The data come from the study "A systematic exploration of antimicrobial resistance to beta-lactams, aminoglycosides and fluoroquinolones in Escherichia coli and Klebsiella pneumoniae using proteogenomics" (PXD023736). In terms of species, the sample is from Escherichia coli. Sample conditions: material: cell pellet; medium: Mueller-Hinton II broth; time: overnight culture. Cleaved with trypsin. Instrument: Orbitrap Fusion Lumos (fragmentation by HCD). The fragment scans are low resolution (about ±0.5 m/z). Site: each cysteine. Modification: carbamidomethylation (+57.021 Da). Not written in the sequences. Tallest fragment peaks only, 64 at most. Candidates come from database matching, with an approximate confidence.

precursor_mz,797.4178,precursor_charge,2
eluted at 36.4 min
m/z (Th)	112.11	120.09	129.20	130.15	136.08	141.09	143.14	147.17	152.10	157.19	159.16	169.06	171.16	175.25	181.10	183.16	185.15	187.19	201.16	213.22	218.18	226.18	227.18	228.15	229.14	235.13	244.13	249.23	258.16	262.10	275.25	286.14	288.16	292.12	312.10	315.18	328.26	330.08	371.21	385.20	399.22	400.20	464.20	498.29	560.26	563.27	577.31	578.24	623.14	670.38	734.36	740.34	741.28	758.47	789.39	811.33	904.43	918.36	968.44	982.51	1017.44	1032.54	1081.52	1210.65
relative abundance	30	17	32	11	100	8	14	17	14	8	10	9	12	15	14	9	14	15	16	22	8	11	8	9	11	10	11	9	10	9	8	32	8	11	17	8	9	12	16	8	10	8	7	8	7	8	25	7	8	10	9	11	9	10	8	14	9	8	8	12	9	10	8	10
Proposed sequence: GIDIVKDM[+15.9949]GGGFLQK (prob. 99%)
Mods: oxidation on M8; Calculated mass: 1592.8232 Da; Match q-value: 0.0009; From protein: PTS system mannose-specific EIID component (manZ, P69807); Organism: Escherichia coli; Precursor neutral mass: 1592.821 Da
Peaks accounted for: 120.09 [F immonium], 129.20 [y1-H2O], 143.14 [a2], 147.17 [y1], 171.16 [b2], 258.16 [a3 or y2-NH3], 275.25 [y2], 286.14 [b3], 399.22 [b4], 498.29 [b5], 968.44 [y9]